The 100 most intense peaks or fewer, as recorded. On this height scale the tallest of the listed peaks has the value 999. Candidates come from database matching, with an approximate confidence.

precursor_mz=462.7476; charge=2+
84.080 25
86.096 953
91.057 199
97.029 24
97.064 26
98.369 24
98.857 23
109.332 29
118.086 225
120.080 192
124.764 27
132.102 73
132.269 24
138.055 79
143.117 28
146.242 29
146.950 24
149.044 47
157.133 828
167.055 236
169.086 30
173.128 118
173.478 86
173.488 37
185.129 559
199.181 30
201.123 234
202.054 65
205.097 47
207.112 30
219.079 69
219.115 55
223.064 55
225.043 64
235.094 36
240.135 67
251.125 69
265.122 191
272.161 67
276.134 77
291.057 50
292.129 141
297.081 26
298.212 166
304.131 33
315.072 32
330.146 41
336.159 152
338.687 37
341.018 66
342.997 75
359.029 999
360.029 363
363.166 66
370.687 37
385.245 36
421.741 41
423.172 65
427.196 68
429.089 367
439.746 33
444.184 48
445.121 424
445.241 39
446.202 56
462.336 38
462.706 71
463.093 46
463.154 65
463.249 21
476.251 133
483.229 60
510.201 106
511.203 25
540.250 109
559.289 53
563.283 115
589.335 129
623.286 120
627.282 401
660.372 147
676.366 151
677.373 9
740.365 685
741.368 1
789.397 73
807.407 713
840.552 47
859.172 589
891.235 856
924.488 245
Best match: ALLSGFAM[Oxidation]V, probability 0.99
Mods: oxidation on M8
Elemental formula: C42H69N9O12S
Error: +2.2 ppm
Matched intensity: 52%
Bonds covered: 7 of 8
Assigned peaks:
86.10,Imm-L/I
118.09,y1
120.08,Imm-F
157.13,a2
185.13,b2
201.12,y2-64
205.10,int GF
219.08,int AM[Oxidation]
265.12,y2
272.16,y3-64
276.13,int GFA
292.13,int SGF
298.21,b3
336.16,y3
363.17,int SGFA
385.25,b4
423.17,int GFAM[Oxidation]
476.25,y5-64
483.23,y4
540.25,y5
563.28,y6-64
589.34,b6
627.28,y6
660.37,b7
676.37,y7-64
677.37,y7-64 M+1
740.37,y7
741.37,y7 M+1
789.40,b8-18
807.41,b8
924.49,p

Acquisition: Organism(s): Homo sapiens. Recorded for this sample: run type: fraction series; strain: SK-N-MC expressing HLA-A*02:01; material: cells; health: Ewing sarcoma; treatment: untreated; extract: HLA class I peptides (bb7.2 immunoprecipitation); fraction: 8. Digestion enzyme: none used. The experiment used Orbitrap Fusion as its mass spectrometer.